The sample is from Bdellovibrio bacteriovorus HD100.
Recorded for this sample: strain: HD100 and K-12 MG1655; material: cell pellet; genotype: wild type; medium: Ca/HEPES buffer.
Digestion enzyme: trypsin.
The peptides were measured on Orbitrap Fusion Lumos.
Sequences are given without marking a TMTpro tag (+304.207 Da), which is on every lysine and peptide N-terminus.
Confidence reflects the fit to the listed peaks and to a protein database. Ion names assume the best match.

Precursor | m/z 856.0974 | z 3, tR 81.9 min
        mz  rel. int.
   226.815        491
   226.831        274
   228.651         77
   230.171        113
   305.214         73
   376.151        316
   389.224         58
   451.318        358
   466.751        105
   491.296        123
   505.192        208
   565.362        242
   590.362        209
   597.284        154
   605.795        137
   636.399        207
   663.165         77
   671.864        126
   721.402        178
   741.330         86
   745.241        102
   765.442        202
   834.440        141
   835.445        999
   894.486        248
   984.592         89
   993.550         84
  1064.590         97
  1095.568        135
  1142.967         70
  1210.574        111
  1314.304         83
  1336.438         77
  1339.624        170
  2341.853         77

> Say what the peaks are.
y1 +K = 451.318; y2 +N = 565.362; y3 +A = 636.399; y4 +E = 765.442; y5 +E = 894.486; y6 +V = 993.550; y7 +A = 1064.590; b1 +W = 491.296; b2 +V = 590.362; b3 +M = 721.402; b4 +N = 835.445; b6 +PY = 1095.568; b7 +D = 1210.574; b8 +E = 1339.624; int(PYD) = 376.151; int(PYDE) = 505.192; tag ion = 305.214

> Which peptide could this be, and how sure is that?
WVMNPYDEYAVEEANK, 99%

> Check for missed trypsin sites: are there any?
No site was missed.